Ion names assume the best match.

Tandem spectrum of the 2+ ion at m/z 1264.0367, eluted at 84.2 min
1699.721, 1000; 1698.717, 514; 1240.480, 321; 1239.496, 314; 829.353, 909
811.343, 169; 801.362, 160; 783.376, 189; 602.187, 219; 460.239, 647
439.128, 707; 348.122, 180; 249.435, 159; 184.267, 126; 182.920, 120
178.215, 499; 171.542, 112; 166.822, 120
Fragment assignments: y4+ = 460.24 | y6+ = 783.38 | y13+ = 1698.72 | b3+ = 439.13 | b4+ = 602.19 | b6+ = 829.35 | b6-H2O+ = 811.34 | a6+ = 801.36 | y13+ iso1 = 1699.72
Rank 1: YDC[Carbamidomethyl]YKVPEWC[Carbamidomethyl]LDDWHPSEK (confidence 90%)
PTMs: carbamidomethylation on C3 and carbamidomethylation on C10
Matched intensity: 70%
Bonds covered: 5 of 18
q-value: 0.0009
Protein match: NADH dehydrogenase [ubiquinone] 1 beta subcomplex subunit 9 (NDUFB9, Q9Y6M9)
Neutral mass: 2526.059 Da

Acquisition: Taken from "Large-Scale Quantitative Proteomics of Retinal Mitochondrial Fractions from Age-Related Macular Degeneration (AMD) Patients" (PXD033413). The sample was prepared from Homo sapiens. Recorded for this sample: material: retinal pigment epithelium, organelle-enriched fraction; clinical group: no AMD (Minnesota Grading System stage 1). For digestion, trypsin was used. Instrument of acquisition: Orbitrap Fusion Lumos.